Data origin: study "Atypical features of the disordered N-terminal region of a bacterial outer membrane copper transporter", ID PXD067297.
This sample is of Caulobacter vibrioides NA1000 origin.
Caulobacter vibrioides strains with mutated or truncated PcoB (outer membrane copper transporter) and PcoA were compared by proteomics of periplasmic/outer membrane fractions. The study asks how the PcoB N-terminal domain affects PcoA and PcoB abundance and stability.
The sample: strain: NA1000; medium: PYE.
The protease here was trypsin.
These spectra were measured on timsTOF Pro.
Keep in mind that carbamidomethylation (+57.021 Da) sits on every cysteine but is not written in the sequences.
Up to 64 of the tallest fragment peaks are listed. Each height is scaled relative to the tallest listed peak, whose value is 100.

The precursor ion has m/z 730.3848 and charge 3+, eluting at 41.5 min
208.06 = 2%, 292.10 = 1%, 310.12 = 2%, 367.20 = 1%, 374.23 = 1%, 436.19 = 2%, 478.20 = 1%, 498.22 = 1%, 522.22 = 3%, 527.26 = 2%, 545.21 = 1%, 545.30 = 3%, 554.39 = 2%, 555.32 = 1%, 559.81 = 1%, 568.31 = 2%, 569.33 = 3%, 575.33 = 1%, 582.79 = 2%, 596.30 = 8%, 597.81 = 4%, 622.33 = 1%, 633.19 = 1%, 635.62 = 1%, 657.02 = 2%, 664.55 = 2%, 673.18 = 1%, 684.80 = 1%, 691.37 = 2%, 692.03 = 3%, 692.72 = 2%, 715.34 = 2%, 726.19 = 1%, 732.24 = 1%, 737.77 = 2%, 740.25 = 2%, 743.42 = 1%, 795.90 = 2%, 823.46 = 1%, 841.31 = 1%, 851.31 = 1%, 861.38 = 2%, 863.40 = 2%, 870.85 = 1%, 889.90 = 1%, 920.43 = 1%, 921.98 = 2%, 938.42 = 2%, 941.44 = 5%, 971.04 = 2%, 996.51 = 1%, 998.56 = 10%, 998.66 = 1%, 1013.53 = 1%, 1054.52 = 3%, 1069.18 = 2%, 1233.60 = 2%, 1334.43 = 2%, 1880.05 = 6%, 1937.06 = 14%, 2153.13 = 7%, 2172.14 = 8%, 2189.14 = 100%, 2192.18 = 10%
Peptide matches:
- DHGFSLVNAIHPSAVVSPSVR	90%
Mods: none; Elemental formula: C97H153N29O29; Error: -2.9 ppm; Intensity explained: 60%; Bonds covered: 7 of 20; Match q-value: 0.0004; Protein: UDP-perosamine 4-acetyl transferase PerB (perB, A0A0H3C781); Position in protein: 88-108; Species: Caulobacter vibrioides; Residues whose order the peaks leave open: D1-H2, F4-S5, L6-A9, P12-V16, S17-R21
Assignments:
208.06 = 2% <unassigned>, 292.10 = 1% <b3-H2O>, 310.12 = 2% <b3>, 367.20 = 1% <unassigned>, 374.23 = 1% <unassigned>, 436.19 = 2% <unassigned>, 478.20 = 1% <unassigned>, 498.22 = 1% <unassigned>, 522.22 = 3% <unassigned>, 527.26 = 2% <unassigned>, 545.21 = 1% <unassigned>, 545.30 = 3% <y5>, 554.39 = 2% <unassigned>, 555.32 = 1% <unassigned>, 559.81 = 1% <y11-NH3(2+)>, 568.31 = 2% <y11(2+)>, 569.33 = 3% <unassigned>, 575.33 = 1% <unassigned>, 582.79 = 2% <unassigned>, 596.30 = 8% <b11(2+)>, 597.81 = 4% <unassigned>, 622.33 = 1% <unassigned>, 633.19 = 1% <unassigned>, 635.62 = 1% <unassigned>, 657.02 = 2% <unassigned>, 664.55 = 2% <unassigned>, 673.18 = 1% <unassigned>, 684.80 = 1% <unassigned>, 691.37 = 2% <unassigned>, 692.03 = 3% <unassigned>, 692.72 = 2% <unassigned>, 715.34 = 2% <b14-NH3(2+)>, 726.19 = 1% <unassigned>, 732.24 = 1% <unassigned>, 737.77 = 2% <unassigned>, 740.25 = 2% <unassigned>, 743.42 = 1% <unassigned>, 795.90 = 2% <unassigned>, 823.46 = 1% <y16(2+)>, 841.31 = 1% <unassigned>, 851.31 = 1% <unassigned>, 861.38 = 2% <unassigned>, 863.40 = 2% <unassigned>, 870.85 = 1% <unassigned>, 889.90 = 1% <unassigned>, 920.43 = 1% <unassigned>, 921.98 = 2% <unassigned>, 938.42 = 2% <unassigned>, 941.44 = 5% <b9>, 971.04 = 2% <unassigned>, 996.51 = 1% <unassigned>, 998.56 = 10% <y10>, 998.66 = 1% <unassigned>, 1013.53 = 1% <unassigned>, 1054.52 = 3% <b10>, 1069.18 = 2% <unassigned>, 1233.60 = 2% <unassigned>, 1334.43 = 2% <unassigned>, 1880.05 = 6% <y18>, 1937.06 = 14% <y19>, 2153.13 = 7% <unassigned>, 2172.14 = 8% <unassigned>, 2189.14 = 100% <prec>, 2192.18 = 10% <unassigned>